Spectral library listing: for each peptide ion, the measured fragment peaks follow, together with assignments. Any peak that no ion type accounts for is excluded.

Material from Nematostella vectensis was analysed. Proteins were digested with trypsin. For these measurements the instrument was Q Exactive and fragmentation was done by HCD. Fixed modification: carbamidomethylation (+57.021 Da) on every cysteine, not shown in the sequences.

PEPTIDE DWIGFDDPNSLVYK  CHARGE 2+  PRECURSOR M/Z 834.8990
picco 120.081: 32 Imm-F; picco 129.102: 15 y1-H2O; picco 130.086: 6 y1-NH3; picco 136.076: 23 Imm-Y; picco 147.112: 11 y1; picco 159.091: 17 Imm-W; picco 201.124: 7 internal SL; picco 212.103: 7 internal PN
picco 274.119: 55 a2; picco 284.102: 23 b2-H2O; picco 302.113: 100 b2; picco 310.177: 13 y2; picco 409.246: 5 y3; picco 415.199: 5 b3; picco 472.220: 7 b4; picco 511.289: 5 internal PNSLV
picco 820.459: 39 y7; picco 935.480: 11 y8; picco 1050.508: 14 y9; picco 1254.597: 43 y11; picco 1367.686: 8 y12
Reliability: high

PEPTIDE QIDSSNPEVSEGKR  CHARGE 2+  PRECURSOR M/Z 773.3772
picco 157.061: 6 internal SS-H2O; picco 175.071: 6 internal SS; picco 175.119: 29 y1; picco 203.066: 5 internal DS; picco 214.155: 66 a2; picco 224.139: 6 b2-H2O; picco 225.123: 20 b2-NH3; picco 227.102: 13 internal PE
picco 242.150: 14 b2; picco 326.171: 5 internal PEV; picco 339.166: 15 b3-H2O; picco 340.149: 26 b3-NH3; picco 360.234: 16 y3; picco 427.183: 22 b4-NH3; picco 451.238: 6 y8^2+; picco 489.276: 4 y4
picco 576.309: 40 y5; picco 627.277: 6 b6-H2O; picco 628.263: 5 b6-NH3; picco 675.377: 18 y6; picco 764.370: 60 parent-H2O^2+; picco 764.873: 67 parent-H2O^2+ 13C; picco 804.417: 6 y7; picco 901.472: 100 y8
picco 998.483: 7 y9-NH3; picco 1015.515: 21 y9; picco 1102.541: 14 y10; picco 1189.577: 23 y11; picco 1287.576: 5 y12-NH3; picco 1304.604: 46 y12
Reliability: high